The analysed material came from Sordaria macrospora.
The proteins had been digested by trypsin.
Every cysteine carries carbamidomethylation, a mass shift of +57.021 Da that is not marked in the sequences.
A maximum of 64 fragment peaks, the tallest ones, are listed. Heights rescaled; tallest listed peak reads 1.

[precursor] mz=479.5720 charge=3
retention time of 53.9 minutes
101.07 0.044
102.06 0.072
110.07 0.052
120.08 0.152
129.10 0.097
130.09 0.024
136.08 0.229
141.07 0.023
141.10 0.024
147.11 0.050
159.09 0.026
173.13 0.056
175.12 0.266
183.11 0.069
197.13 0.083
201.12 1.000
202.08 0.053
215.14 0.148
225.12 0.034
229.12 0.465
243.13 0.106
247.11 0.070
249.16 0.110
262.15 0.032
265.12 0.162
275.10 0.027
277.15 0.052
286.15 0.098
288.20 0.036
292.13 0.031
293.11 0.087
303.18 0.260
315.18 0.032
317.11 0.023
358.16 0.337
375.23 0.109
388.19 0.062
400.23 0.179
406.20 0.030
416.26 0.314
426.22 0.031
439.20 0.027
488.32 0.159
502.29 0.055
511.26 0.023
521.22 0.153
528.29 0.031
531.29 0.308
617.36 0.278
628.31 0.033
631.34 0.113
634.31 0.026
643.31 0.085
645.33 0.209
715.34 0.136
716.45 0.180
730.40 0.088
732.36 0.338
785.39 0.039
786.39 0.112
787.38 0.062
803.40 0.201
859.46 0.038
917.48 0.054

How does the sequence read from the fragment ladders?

With a charge of 3+, the precursor at m/z 479.5720 amounts to 1435.694 Da as a neutral molecule.

y ions in order from the C-terminus, measured from water plus a proton (19.018):
y1 175.12: +156.10 = R
y2 303.18: +128.06 = Q
y3 416.26: +113.08 = L/I
y4 531.29: +115.03 = D
y5 645.33: +114.04 = N
y6 732.36: +87.03 = S
y7 803.40: +71.04 = A
Remainder from the last y ion to MH+: 633.30 = a gap of unknown composition

b ions read from the N-terminal end; the starting point is a proton (1.007):
b2 229.12: +228.11 = a mass that would fit D + L/I, or E + V, or M + P
b3 358.16: +129.04 = E
b4 521.22: +163.06 = Y
b5 634.31: +113.09 = L/I

Partial sequence: [gap 228.11]EYLASNDLQR. L is written for L/I.

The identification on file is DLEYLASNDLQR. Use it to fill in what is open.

The gap of 228.11 is DL, calculated 228.111.
Peptide mass: 1435.694 Da (calculated).

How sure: 99%
Peak annotations: y1 = 175.12 | y2 = 303.18 | y3 = 416.26 | y4 = 531.29 | y5 = 645.33 | y6 = 732.36 | y7 = 803.40 | b2 = 229.12 | b3 = 358.16 | b4 = 521.22 | b5 = 634.31 | y2-NH3 = 286.15 | y5-NH3 = 628.31 | y6-NH3 = 715.34 | y7-H2O = 785.39 | a2 = 201.12 | SN internal = 202.08 | LE-CO internal = 215.14 | LE-H2O internal = 225.12 | LE internal = 243.13 | YL-CO internal = 249.16 | EY-CO internal = 265.12 | EY-H2O internal = 275.10 | YL internal = 277.15 | EY internal = 293.11 | SND internal = 317.11 | LEY-H2O internal = 388.19 | LEY internal = 406.20 | imm. E = 102.06 | imm. Y = 136.08
Probably co-isolated: QYFLEIDQPQR, charge 3, m/z 479.58; its peaks: b2 = 292.13 | y3 = 400.23 | b3 = 439.20 | y4 = 528.29 | y5 = 643.31